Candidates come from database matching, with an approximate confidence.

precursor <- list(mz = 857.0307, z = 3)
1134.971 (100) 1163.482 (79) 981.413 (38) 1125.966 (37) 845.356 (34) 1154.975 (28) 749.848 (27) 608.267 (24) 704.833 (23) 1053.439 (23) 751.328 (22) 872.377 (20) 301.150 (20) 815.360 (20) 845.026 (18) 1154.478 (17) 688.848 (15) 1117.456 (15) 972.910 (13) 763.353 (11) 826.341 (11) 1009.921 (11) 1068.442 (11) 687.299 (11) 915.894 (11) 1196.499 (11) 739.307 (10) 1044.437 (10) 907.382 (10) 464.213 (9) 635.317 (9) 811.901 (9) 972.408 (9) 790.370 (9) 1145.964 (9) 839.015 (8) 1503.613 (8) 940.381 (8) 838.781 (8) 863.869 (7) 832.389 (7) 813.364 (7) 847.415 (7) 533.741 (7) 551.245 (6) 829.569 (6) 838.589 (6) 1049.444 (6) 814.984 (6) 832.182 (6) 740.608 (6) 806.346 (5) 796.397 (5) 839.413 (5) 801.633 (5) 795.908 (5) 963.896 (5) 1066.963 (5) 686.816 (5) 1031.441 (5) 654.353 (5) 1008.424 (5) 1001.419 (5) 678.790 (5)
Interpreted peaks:
301.15: y3+
464.21: y4+
533.74: b11++
551.25: y5+
608.27: y6+
678.79: b14-NH3++
687.30: b14++
739.31: y7+
751.33: b15++
806.35: b16-H2O++
815.36: b16++
826.34: y8+
863.87: b17-NH3++
872.38: b17++
907.38: b18-NH3++
915.89: b18++
940.38: y9+
972.41: b19-H2O++
972.91: b19-H2O++ 13C
981.41: b19++
1001.42: b20-NH3++
1009.92: b20++
1044.44: b21-H2O++
1049.44: b11-NH3+
1053.44: b21++
1068.44: y10+
1125.97: b22-H2O++
1134.97: b22++
1154.48: b23-H2O++
1154.98: b23-NH3++
1163.48: b23++
1196.50: y11+
1503.61: y14+
Top hit: QPSGGQMHSGVGSYQQNSMGSYGPQ
Posterior probability: 0.90
Runners-up: none found
Share of listed intensity explained: 67% | Cleavages seen: 11 of 24 | Neutral mass: 2568.070 Da | Order not fixed by the main ion series: Q1-V11, G12-Y14, P24-Q25

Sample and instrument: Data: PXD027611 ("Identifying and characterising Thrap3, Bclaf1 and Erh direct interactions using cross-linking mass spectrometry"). The analysed material came from Mus musculus. Conditions of this sample: strain: mouse embryonic stem cells; material: nuclear extract; treatment: DSSO cross-linking; extract: anti-ARID1A immunoprecipitation, high-pH reversed-phase fractionated. The digest was prepared with trypsin. Which instrument and fragmentation? Orbitrap Fusion Lumos and CID.